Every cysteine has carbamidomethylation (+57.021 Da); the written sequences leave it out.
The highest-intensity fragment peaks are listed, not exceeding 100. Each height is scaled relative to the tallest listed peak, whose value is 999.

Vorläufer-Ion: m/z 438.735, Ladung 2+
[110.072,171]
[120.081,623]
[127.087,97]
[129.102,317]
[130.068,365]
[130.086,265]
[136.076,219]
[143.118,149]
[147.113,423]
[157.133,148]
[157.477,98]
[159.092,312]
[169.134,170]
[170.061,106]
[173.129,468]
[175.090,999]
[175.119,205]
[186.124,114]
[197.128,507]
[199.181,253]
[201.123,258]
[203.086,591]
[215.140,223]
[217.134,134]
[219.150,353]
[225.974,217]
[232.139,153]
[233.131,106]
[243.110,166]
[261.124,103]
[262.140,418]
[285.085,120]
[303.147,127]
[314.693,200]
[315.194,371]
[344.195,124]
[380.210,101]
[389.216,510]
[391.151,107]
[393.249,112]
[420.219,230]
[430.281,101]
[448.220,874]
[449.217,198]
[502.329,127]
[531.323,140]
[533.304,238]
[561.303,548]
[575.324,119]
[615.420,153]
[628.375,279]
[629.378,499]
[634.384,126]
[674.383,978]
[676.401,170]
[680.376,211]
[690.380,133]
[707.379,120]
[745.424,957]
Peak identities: 147.113: y1+, 262.140: y2+, 448.220: y3+, 561.303: y4+, 674.383: y5+, 745.424: y6+, 203.086: b2+, 129.102: y1-H2O+, 130.086: y1-NH3+, 175.090: a2+, 159.092: W immonium
Sequence: MALIWDK
Confidence: 0.99
PTMs: none
Elemental formula: C41H65N9O10S
Calculated monoisotopic mass: 875.4575 Da
Explained intensity: 40%
Bond coverage: 6 of 6
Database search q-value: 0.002
Neutral mass: 875.455 Da

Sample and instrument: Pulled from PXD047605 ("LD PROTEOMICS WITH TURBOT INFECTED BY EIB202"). The sample originates from Scophthalmus maximus. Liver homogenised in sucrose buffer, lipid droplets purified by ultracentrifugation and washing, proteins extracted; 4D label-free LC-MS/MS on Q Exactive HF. The sample: material: liver lipid droplets; time: 48 hours post-injection; treatment: PBS injection (control). Proteolysis was carried out with trypsin. For these measurements the instrument was Q Exactive HF and fragmentation was done by HCD.